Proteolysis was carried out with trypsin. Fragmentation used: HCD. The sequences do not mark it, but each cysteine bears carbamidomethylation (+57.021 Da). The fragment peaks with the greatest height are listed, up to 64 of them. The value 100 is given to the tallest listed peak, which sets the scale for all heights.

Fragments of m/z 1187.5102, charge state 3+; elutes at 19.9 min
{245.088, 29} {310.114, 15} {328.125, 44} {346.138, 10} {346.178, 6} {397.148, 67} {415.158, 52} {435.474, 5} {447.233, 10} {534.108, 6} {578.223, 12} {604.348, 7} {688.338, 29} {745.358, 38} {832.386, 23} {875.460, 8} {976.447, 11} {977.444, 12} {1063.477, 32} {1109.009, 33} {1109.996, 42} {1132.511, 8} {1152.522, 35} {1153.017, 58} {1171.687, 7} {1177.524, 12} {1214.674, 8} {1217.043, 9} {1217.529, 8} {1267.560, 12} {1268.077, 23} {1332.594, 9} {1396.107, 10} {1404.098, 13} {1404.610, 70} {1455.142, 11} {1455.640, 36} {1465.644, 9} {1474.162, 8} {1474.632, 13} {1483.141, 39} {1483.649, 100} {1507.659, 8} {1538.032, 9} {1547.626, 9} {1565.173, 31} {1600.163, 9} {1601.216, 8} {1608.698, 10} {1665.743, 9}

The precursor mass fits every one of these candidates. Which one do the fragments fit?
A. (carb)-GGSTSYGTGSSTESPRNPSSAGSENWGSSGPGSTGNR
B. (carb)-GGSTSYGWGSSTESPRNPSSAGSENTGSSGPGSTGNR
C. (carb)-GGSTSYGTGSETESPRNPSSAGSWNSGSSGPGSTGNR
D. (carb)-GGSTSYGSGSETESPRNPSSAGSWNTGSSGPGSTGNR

C = (carb)-GGSTSYGTGSETESPRNPSSAGSWNSGSSGPGSTGNR. Matched b and y ion counts: 10 for A, 9 for B, 18 for C and 9 for D.

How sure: very strong
Peaks accounted for:
y31^2 M+1 1483.649
y24^2 M+1 1153.017
b5-H2O 415.158
b4-H2O 328.125
y31^2 1483.141
y8 745.358
y24^2 1152.522
y23^2 1109.009
y12 1063.477
y7 688.338
b3 245.088
y9 832.386
y29^2 1404.098
y31-NH3^2 1474.632
y11 M+1 977.444
y26^2 1267.560
y13 1177.524
b6-H2O 578.223
y11 976.447
b4 346.138
y4 447.233
y18 1665.743
y25^2 1217.043
y16 1507.659
y31-H2O^2 1474.162
y3 346.178